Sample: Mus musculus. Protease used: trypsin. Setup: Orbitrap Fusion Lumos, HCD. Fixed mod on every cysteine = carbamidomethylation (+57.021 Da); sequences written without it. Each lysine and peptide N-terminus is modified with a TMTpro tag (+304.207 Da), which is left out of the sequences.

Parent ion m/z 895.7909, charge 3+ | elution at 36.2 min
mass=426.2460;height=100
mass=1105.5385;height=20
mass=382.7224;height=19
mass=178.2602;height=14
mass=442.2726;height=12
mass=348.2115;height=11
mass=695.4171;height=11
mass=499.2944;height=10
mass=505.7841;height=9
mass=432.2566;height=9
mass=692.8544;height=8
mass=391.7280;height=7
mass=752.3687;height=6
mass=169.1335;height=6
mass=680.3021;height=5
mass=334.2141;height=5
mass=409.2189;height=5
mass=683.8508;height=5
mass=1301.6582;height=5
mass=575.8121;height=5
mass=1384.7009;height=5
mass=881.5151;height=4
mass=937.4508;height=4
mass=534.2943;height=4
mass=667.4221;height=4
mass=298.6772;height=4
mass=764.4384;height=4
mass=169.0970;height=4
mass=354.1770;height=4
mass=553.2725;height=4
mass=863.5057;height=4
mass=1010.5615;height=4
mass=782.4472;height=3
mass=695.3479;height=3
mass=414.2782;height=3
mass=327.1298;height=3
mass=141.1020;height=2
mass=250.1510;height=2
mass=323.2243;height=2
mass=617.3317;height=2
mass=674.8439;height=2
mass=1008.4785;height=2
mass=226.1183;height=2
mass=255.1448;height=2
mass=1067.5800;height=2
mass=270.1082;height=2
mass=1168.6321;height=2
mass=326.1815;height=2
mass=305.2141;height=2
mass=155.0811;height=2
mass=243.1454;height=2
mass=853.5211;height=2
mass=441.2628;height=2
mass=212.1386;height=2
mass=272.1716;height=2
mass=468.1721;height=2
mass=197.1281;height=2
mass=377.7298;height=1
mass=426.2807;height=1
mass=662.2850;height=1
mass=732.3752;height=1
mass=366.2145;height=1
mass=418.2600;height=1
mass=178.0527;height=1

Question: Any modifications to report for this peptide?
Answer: No.

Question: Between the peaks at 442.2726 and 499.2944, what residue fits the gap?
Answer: The observed gap, 57.0218, agrees with the residue mass of glycine (G), 57.0215.

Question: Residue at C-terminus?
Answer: R (arginine).

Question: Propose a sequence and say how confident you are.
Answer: HGPVSVEGTTDPVPAGQGPGDPGPR - confident

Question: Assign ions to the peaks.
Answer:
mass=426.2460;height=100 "y4"
mass=1105.5385;height=20 "y12"
mass=382.7224;height=19 "b5-H2O 2+"
mass=178.2602;height=14 "n/a"
mass=442.2726;height=12 "b1"
mass=348.2115;height=11 "b4 2+"
mass=695.4171;height=11 "b4"
mass=499.2944;height=10 "b2"
mass=505.7841;height=9 "b7 2+"
mass=432.2566;height=9 "b6-H2O 2+"
mass=692.8544;height=8 "b11 2+"
mass=391.7280;height=7 "b5 2+"
mass=752.3687;height=6 "y8"
mass=169.1335;height=6 "int(PV-CO)"
mass=680.3021;height=5 "n/a"
mass=334.2141;height=5 "n/a"
mass=409.2189;height=5 "y4-NH3"
mass=683.8508;height=5 "b11-H2O 2+"
mass=1301.6582;height=5 "y14"
mass=575.8121;height=5 "b9-H2O 2+"
mass=1384.7009;height=5 "b11"
mass=881.5151;height=4 "b6"
mass=937.4508;height=4 "y10"
mass=534.2943;height=4 "b8 2+"
mass=667.4221;height=4 "a4"
mass=298.6772;height=4 "b3 2+"
mass=764.4384;height=4 "b5-H2O"
mass=169.0970;height=4 "int(PA)"
mass=354.1770;height=4 "int(PAGQ)"
mass=553.2725;height=4 "y12 2+"
mass=863.5057;height=4 "b6-H2O"
mass=1010.5615;height=4 "b7"
mass=782.4472;height=3 "b5"
mass=695.3479;height=3 "y7"
mass=414.2782;height=3 "a1"
mass=327.1298;height=3 "int(GPGD)"
mass=141.1020;height=2 "int(PA-CO)"
mass=250.1510;height=2 "b2 2+"
mass=323.2243;height=2 "n/a"
mass=617.3317;height=2 "n/a"
mass=674.8439;height=2 "n/a"
mass=1008.4785;height=2 "y11"
mass=226.1183;height=2 "int(PAG)"
mass=255.1448;height=2 "y2-NH3"
mass=1067.5800;height=2 "b8"
mass=270.1082;height=2 "int(PGD)"
mass=1168.6321;height=2 "b9"
mass=326.1815;height=2 "n/a"
mass=305.2141;height=2 "intact tag"
mass=155.0811;height=2 "int(GP)"
mass=243.1454;height=2 "n/a"
mass=853.5211;height=2 "a6"
mass=441.2628;height=2 "b6 2+"
mass=212.1386;height=2 "n/a"
mass=272.1716;height=2 "y2"
mass=468.1721;height=2 "n/a"
mass=197.1281;height=2 "int(PV)"
mass=377.7298;height=1 "n/a"
mass=426.2807;height=1 "n/a"
mass=662.2850;height=1 "n/a"
mass=732.3752;height=1 "b12-H2O 2+"
mass=366.2145;height=1 "n/a"
mass=418.2600;height=1 "n/a"
mass=178.0527;height=1 "n/a"

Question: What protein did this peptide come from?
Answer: Tenascin XB (Tnxb, A0A5F8MPH8), residues 3745 to 3769 (not unique: other genes encoding it, 1).

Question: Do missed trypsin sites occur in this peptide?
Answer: No, none.